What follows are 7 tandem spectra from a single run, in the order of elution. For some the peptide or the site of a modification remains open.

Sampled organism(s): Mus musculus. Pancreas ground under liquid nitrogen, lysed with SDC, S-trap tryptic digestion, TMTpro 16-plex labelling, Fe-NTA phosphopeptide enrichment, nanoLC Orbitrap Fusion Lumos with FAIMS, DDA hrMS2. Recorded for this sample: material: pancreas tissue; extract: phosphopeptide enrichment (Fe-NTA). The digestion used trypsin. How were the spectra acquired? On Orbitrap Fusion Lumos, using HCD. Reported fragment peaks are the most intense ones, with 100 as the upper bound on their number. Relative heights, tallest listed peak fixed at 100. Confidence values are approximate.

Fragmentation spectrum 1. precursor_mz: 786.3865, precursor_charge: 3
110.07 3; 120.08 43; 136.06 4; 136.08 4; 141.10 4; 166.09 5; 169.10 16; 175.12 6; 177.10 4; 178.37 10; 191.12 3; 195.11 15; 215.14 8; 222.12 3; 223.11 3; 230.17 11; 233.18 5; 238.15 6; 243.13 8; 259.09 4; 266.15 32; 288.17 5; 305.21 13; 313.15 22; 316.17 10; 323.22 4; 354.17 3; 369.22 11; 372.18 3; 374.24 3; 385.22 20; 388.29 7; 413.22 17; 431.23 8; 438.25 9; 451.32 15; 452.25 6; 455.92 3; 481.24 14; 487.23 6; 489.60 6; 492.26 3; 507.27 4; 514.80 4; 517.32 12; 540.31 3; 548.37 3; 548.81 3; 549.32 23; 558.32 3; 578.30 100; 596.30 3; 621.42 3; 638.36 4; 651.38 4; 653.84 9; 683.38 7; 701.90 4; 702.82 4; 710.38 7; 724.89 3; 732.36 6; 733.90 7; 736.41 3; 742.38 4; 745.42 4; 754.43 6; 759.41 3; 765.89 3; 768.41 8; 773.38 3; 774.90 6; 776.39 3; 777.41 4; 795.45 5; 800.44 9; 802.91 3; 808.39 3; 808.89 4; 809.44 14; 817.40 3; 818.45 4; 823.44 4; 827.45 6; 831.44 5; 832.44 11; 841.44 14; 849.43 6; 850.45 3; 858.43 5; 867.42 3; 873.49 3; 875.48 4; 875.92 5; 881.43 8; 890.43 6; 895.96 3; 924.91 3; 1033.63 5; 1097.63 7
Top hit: [+304.2071]-M[+15.9949]GSK[+304.2071]S[+79.9663]PGNTSQPPAFF (firm)
Formula: C89[13C]14H160N21[15N]4O33PS
Error: -1.8 ppm
Share of listed intensity explained: 46%
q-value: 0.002
Peptide ends: one end was not made by the enzyme
Peak assignments: 578.30 [y5] | 120.08 [imm F] | 266.15 [internal PPA] | 549.32 [b5-H3PO4^2] | 313.15 [y2] | 413.22 [internal PPAF] | 481.24 [y4] | 841.44 [b11-H3PO4^2] | 305.21 [tag ion] | 832.44 [y13-H3PO4^2] | 316.17 [internal PAF] | 881.43 [y13^2] | 1097.63 [b5-H3PO4] | 683.38 [b8-H3PO4^2] | 733.90 [b9-H3PO4^2] | 890.43 [b11^2] | 732.36 [b8^2] | 452.25 [b1] | 166.09 [y1] | 777.41 [b10-H3PO4^2] | 514.80 [b4^2] | 817.40 [b10-H2O^2] | 596.30 [b3]

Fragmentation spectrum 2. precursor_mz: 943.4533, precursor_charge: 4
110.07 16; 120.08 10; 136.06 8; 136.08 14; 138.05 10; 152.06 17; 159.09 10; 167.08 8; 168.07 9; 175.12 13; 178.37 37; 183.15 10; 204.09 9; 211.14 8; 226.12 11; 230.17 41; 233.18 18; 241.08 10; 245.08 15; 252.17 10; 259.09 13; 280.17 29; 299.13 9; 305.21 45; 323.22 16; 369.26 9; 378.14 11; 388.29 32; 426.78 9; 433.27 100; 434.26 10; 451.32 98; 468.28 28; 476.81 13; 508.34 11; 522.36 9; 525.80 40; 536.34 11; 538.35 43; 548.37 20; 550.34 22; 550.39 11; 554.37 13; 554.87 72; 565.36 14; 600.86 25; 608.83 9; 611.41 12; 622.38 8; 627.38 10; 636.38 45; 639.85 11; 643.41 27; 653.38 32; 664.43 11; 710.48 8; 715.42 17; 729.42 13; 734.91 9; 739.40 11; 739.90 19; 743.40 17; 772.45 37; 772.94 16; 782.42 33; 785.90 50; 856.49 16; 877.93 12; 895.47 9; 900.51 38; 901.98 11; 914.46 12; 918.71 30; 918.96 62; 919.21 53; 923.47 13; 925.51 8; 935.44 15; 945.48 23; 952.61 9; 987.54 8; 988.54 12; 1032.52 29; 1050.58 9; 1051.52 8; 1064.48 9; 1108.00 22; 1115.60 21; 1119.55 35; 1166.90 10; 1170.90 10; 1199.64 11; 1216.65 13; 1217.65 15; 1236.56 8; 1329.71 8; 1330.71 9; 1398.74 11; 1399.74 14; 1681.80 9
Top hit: [+304.2071]-K[+304.2071]NTFTAWSEEDS[+79.9663]DYEIDDRDVNK[+304.2071] picked at isotope +1 (firm)
Formula: C142[13C]21H249N34[15N]6O59P
Share of listed intensity explained: 37%
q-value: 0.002
Peak assignments: 451.32 [y1] | 918.96 [parent-H3PO4^4 M+1] | 919.21 [parent-H3PO4^4 M+2] | 785.90 [y10^2] | 636.38 [b6^2] | 305.21 [tag ion] | 525.80 [y6^2] | 918.71 [parent-H3PO4^4] | 468.28 [y5^2] | 600.86 [b5^2] | 550.34 [b4^2] | 1108.00 [y16-H3PO4^2] | 772.94 [b8^2] | 935.44 [y13-H3PO4^2] | 565.36 [y2] | 136.08 [imm Y] | 729.42 [b7^2] | 476.81 [b3^2] | 877.93 [y12-H3PO4^2] | 664.43 [y3] | 639.85 [y8^2] | 901.98 [b10^2] | 120.08 [imm F] | 627.38 [b6-H2O^2] | 159.09 [imm W] | 1050.58 [y6] | 369.26 [b1^2] | 1064.48 [y15-H3PO4^2] | 952.61 [b3] | 1236.56 [y18-H3PO4^2] | 1051.52 [b13-H3PO4^2]

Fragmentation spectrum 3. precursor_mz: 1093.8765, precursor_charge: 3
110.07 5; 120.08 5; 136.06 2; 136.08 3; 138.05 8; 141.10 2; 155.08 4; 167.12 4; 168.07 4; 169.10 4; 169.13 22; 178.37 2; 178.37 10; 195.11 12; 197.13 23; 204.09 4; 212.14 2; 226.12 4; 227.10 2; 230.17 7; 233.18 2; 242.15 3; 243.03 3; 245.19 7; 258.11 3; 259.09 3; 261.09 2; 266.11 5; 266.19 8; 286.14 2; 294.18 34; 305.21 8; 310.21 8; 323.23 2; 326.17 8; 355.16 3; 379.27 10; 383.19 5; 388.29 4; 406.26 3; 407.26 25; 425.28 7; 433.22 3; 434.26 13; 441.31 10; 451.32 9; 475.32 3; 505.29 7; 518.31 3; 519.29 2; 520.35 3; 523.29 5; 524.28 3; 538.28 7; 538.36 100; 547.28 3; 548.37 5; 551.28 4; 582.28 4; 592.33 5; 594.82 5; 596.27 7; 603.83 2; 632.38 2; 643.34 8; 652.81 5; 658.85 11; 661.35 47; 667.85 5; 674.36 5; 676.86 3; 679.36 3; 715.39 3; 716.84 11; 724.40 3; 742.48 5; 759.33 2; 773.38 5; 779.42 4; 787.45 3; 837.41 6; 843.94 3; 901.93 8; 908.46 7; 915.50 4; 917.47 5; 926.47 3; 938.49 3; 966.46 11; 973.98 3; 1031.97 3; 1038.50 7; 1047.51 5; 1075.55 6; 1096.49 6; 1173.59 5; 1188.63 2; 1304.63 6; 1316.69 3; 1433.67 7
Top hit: [+304.2071]-EASS[+79.9663]PPTHIQLQEEMEPVEGPAPPVLI (good); [+304.2071]-EASSPPT[+79.9663]HIQLQEEMEPVEGPAPPVLI (speculative)
Too few site-determining ions to place the modification firmly.
Formula: C136[13C]7H229N32[15N]2O49PS
Error: -0.9 ppm
Share of listed intensity explained: 67%
Peptide ends: one end was not made by the enzyme
Peak assignments (best match): 538.36 [y5] | 661.35 [b4-H3PO4] | 294.18 [internal PPV] | 407.26 [internal PPVL] | 197.13 [internal PV] | 169.13 [internal PV-CO] | 434.26 [b1] | 195.11 [internal PP] | 966.46 [b14^2] | 716.84 [b10^2] | 441.31 [y4] | 326.17 [internal EPV] | 310.21 [internal PVL] | 901.93 [b13^2] | 305.21 [tag ion] | 245.19 [y2] | 505.29 [b2] | 596.27 [b8^2] | 1304.63 [b9] | 837.41 [b12^2] | 1096.49 [b16^2] | 652.81 [b9^2] | 773.38 [b11^2] | 674.36 [internal PPTHIQ] | 917.47 [b14-H3PO4^2] | 110.07 [imm H] | 592.33 [b3] | 1047.51 [b16-H3PO4^2] | 383.19 [internal PVEG] | 667.85 [b10-H3PO4^2] | 551.28 [internal PVEGPA] | 169.10 [internal PA] | 155.08 [internal GP] | 167.12 [internal PP-CO] | 226.12 [internal GPA] | 724.40 [b11-H3PO4^2] | 259.09 [internal EE] | 406.26 [a1] | 433.22 [internal PPTH] | 1031.97 [b15^2] | 242.15 [internal IQ] | 547.28 [b8-H3PO4^2] | 258.11 [internal QE] | 355.16 [internal EGPA] | 261.09 [internal EM] | 227.10 [internal EP] | 759.33 [b4] | 603.83 [b9-H3PO4^2] | 286.14 [internal VEG] | 141.10 [internal PA-CO]

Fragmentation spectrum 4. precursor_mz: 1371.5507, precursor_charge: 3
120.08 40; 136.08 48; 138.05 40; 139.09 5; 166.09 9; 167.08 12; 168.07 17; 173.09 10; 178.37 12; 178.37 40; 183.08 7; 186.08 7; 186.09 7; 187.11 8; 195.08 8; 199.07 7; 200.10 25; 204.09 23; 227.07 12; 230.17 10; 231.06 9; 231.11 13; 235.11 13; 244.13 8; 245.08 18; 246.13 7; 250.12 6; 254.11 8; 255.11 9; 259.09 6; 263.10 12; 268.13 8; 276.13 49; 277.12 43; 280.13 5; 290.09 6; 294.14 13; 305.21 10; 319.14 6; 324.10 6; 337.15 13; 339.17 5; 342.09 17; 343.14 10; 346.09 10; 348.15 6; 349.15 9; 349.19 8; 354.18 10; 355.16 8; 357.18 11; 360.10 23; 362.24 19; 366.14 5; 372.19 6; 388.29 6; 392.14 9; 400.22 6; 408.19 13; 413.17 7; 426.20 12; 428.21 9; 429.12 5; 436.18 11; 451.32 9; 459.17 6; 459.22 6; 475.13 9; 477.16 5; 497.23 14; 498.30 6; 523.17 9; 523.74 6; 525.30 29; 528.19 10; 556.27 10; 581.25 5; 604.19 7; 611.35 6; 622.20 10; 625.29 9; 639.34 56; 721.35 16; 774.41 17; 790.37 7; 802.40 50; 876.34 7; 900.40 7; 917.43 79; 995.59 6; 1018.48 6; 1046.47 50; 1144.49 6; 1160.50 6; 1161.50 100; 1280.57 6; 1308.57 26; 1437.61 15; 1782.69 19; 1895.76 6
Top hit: [+304.2071]-GYNYDEDFEDDDLYGQS[+79.9663]VEDDYC[+57.0215]ISPSTAAQF (fair); [+304.2071]-GYNYDEDFEDDDLYGQSVEDDYC[+57.0215]IS[+79.9663]PSTAAQF (speculative); [+304.2071]-GYNYDEDFEDDDLY[+79.9663]GQSVEDDYC[+57.0215]ISPSTAAQF (speculative)
Too few site-determining ions to place the modification firmly.
Peak assignments (best match): 1161.50 [b7] | 917.43 [b5] | 639.34 [b3] | 1046.47 [b6] | 802.40 [b4] | 276.13 [y2-H2O] | 136.08 [imm Y] | 277.12 [y2-NH3] | 120.08 [imm F] | 525.30 [b2] | 1308.57 [b8] | 200.10 [internal AQ] | 360.10 [internal DED] | 362.24 [b1] | 1782.69 [b12] | 245.08 [internal DE] | 774.41 [a4] | 342.09 [internal DED-H2O] | 721.35 [y7] | 1437.61 [b9] | 294.14 [y2] | 235.11 [internal DF-CO] | 227.07 [internal DE-H2O] | 263.10 [internal DF] | 357.18 [internal PSTA] | 556.27 [internal PSTAAQ] | 305.21 [tag ion] | 346.09 [internal DDD] | 173.09 [internal TA] | 392.14 [internal EDF] | 166.09 [y1] | 231.06 [internal DD] | 475.13 [internal EDDD] | 523.17 [internal YDED] | 428.21 [internal PSTAA] | 349.15 [internal YGQ] | 244.13 [internal TAA] | 186.09 [internal GQ] | 790.37 [y8-H2O] | 900.40 [b5-NH3] | 372.19 [internal TAAQ] | 1280.57 [a8] | 459.17 [internal DDDL] | 324.10 [internal YC[+57.0215]] | 348.15 [y3-NH3] | 611.35 [a3] | 1018.48 [a6] | 1895.76 [b13]

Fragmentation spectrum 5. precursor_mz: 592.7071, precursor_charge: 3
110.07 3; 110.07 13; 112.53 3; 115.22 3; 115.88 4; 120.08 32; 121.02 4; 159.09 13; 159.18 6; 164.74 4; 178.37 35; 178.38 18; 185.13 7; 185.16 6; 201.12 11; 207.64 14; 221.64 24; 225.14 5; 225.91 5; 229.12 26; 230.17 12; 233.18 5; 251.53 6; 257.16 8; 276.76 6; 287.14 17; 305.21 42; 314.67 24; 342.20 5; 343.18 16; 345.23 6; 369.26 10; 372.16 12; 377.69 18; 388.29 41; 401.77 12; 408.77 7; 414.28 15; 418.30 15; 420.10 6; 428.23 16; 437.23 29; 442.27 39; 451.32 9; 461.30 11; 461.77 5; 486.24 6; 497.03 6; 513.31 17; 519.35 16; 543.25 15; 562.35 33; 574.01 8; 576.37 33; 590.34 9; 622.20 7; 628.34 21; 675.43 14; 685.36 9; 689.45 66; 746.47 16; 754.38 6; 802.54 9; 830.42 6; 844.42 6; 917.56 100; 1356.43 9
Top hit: [+304.2071]-LTGLLDLALE[-18.0106]K[+304.2071] (good)
Formula: C70[13C]14H144N14[15N]4O22
Error: -3.3 ppm
Share of listed intensity explained: 34%
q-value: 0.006
Peak assignments: 917.56 [b6] | 689.45 [b4] | 305.21 [tag ion] | 562.35 [y2] | 576.37 [b3] | 746.47 [y4] | 519.35 [b2] | 418.30 [b1] | 675.43 [y3] | 802.54 [b5] | 451.32 [y1] | 342.20 [internal LLD]

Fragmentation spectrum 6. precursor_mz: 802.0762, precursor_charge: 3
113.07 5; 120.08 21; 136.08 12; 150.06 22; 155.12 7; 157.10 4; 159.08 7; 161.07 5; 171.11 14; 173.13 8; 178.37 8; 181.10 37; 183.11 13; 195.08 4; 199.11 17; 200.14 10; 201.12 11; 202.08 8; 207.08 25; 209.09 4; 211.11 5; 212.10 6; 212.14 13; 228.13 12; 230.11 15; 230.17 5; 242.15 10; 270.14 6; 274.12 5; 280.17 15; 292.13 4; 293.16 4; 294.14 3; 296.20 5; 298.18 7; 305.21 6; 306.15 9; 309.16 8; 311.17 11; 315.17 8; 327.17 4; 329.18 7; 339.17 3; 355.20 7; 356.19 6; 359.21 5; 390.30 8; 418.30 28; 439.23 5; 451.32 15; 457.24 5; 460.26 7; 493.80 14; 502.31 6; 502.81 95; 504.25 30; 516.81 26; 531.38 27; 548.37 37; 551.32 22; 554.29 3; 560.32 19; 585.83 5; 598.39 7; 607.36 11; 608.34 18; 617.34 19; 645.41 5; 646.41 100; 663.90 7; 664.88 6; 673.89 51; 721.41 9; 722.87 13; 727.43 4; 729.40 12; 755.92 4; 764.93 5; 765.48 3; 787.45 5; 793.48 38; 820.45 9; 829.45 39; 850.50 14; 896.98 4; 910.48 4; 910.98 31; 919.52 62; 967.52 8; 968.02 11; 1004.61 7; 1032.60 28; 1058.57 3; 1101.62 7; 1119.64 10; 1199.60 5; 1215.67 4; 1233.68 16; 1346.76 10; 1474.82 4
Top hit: [+304.2071]-LLDFGS[+79.9663]LSNLQVTQPTVGM (firm)
Formula: C97[13C]7H172N23[15N]2O35PS
Error: -0.6 ppm
Share of listed intensity explained: 40%
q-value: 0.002
Peptide ends: one end was not made by the enzyme
Peak assignments: 646.41 [b3] | 919.52 [b6-H3PO4] | 793.48 [b4] | 504.25 [y5] | 1032.60 [b7-H3PO4] | 418.30 [b1] | 531.38 [b2] | 207.08 [y2] | 150.06 [y1] | 120.08 [imm F] | 1233.68 [b9-H3PO4] | 280.17 [internal PTV-H2O] | 850.50 [b5] | 311.17 [internal QVT-H2O] | 1119.64 [b8-H3PO4] | 1346.76 [b10-H3PO4] | 306.15 [y3] | 309.16 [internal TQP-H2O] | 315.17 [internal LSN] | 390.30 [a1] | 355.20 [internal PTVG] | 329.18 [internal QVT] | 298.18 [internal PTV] | 305.21 [tag ion] | 356.19 [internal NLQ] | 1199.60 [b8-H2O] | 457.24 [internal QVTQ] | 327.17 [internal TQP] | 1474.82 [b11-H3PO4] | 765.48 [a4]

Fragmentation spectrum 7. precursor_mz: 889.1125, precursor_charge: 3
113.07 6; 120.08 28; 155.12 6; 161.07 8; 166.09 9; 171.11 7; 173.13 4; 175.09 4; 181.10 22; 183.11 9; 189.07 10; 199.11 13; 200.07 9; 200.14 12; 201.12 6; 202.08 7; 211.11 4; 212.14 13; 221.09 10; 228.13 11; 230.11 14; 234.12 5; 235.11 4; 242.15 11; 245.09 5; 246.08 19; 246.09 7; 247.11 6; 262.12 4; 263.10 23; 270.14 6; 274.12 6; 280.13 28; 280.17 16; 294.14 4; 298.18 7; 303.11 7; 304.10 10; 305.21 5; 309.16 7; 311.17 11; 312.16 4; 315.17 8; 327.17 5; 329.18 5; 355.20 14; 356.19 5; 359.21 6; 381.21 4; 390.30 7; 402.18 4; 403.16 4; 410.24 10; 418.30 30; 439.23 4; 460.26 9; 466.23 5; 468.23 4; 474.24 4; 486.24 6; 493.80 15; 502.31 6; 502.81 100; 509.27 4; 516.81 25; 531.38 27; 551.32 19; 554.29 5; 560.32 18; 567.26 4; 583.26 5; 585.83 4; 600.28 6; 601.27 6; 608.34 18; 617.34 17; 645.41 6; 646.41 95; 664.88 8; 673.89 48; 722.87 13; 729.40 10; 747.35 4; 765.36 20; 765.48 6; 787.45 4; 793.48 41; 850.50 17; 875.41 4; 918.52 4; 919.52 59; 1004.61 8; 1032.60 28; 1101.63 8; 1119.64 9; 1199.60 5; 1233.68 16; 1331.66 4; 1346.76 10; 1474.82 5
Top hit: [+304.2071]-LLDFGS[+79.9663]LSNLQVTQPTVGMNF (firm)
Formula: C110[13C]7H187N26[15N]2O38PS
Error: -1.4 ppm
Share of listed intensity explained: 47%
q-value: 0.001
Peptide ends: one end was not made by the enzyme
Peak assignments: 646.41 [b3] | 919.52 [b6-H3PO4] | 793.48 [b4] | 418.30 [b1] | 280.13 [y2] | 120.08 [imm F] | 1032.60 [b7-H3PO4] | 531.38 [b2] | 263.10 [y2-NH3] | 765.36 [y7] | 850.50 [b5] | 280.17 [internal PTV-H2O] | 1233.68 [b9-H3PO4] | 355.20 [internal PTVG] | 311.17 [internal QVT-H2O] | 1346.76 [b10-H3PO4] | 1119.64 [b8-H3PO4] | 166.09 [y1] | 315.17 [internal LSN] | 390.30 [a1] | 309.16 [internal TQP-H2O] | 303.11 [internal GMN] | 298.18 [internal PTV] | 486.24 [internal PTVGM] | 765.48 [a4] | 600.28 [internal PTVGMN] | 327.17 [internal TQP] | 329.18 [internal QVT] | 1199.60 [b8-H2O] | 305.21 [tag ion] | 356.19 [internal NLQ] | 1474.82 [b11-H3PO4] | 567.26 [y5] | 1331.66 [b9] | 402.18 [internal VGMN] | 747.35 [y7-H2O] | 875.41 [y8-H2O] | 262.12 [y2-H2O]